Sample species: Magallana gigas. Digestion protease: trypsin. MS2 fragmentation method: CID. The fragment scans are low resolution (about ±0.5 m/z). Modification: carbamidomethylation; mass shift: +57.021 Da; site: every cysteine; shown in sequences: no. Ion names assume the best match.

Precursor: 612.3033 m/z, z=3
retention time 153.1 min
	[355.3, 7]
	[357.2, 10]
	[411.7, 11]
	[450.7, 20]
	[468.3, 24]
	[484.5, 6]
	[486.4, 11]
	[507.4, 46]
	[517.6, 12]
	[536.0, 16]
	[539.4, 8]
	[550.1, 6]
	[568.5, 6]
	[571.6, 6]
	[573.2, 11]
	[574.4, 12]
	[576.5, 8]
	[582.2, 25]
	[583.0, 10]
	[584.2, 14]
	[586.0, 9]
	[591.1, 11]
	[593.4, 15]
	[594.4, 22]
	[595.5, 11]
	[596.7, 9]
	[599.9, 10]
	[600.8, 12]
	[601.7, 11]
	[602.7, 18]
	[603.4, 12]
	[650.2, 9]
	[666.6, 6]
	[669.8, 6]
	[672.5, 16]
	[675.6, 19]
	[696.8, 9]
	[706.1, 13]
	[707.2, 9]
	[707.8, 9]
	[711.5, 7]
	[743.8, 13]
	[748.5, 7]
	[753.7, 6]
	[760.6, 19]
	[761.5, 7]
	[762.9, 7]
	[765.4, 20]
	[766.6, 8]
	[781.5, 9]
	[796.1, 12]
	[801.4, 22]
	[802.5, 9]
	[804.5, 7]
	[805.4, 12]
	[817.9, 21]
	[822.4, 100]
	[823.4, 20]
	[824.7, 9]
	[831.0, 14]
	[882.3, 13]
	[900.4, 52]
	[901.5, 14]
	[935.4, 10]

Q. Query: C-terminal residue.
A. Arginine, R.

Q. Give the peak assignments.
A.
765.4 → y6+
822.4 → y7+
935.4 → y8+
582.2 → y10++
675.6 → y11++
486.4 → b5+
801.4 → b7+
900.4 → b8+
450.7 → b8++
507.4 → b9++
536.0 → b10++
593.4 → b11++
707.8 → b13++
781.5 → b14++
831.0 → b15++
805.4 → y7-NH3+
355.3 → b4-H2O+
468.3 → y8++ or b5-H2O+
802.5 → b7+ isotope
823.4 → y7+ isotope
901.5 → b8+ isotope

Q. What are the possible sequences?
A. VSADIWEVLGDNDFVR
Assignment confidence: 99%

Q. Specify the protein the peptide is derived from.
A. phosphoenolpyruvate carboxykinase (GTP) (A0A8W8KGE8), residues 186 to 201; it is shared, with other genes numbering 3.

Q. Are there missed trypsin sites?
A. No missed cleavages.

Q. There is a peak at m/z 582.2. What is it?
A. m/z: 582.2 | Ion: y10++ | Description: the last 10 residues (EVLGDNDFVR), charge 2+